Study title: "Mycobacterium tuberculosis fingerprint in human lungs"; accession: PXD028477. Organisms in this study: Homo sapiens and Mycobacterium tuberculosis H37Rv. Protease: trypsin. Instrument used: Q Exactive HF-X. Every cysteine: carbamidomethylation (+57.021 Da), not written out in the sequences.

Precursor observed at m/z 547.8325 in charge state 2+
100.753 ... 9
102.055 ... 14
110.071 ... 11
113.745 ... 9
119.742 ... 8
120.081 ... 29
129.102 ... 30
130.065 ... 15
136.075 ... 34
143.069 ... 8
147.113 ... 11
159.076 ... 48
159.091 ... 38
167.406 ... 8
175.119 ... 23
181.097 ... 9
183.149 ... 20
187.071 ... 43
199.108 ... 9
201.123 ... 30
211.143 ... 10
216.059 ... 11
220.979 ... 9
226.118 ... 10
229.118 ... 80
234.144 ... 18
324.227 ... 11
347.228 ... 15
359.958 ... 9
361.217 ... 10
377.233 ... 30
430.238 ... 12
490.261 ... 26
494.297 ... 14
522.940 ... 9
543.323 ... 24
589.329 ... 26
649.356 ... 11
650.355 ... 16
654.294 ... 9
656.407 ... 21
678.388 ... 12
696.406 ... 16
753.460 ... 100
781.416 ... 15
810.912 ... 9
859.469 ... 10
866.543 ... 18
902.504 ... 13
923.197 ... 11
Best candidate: VELPLLSPAR (prob. 0.99)
Modifications: none
Formula: C50H87N13O14
Theoretical neutral mass: 1093.6495 Da
Mass error: +0.8 ppm
Explained intensity: 37%
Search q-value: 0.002
Organism: Mycobacterium tuberculosis
Peak annotations: immonium E = 102.055 | y1 = 175.119 | a2 = 201.123 | b2 = 229.118 | LPL internal = 324.227 | y7^2 = 377.233 | y4 = 430.238 | y5 = 543.323 | y6 = 656.407 | y7 = 753.460 | y8 = 866.543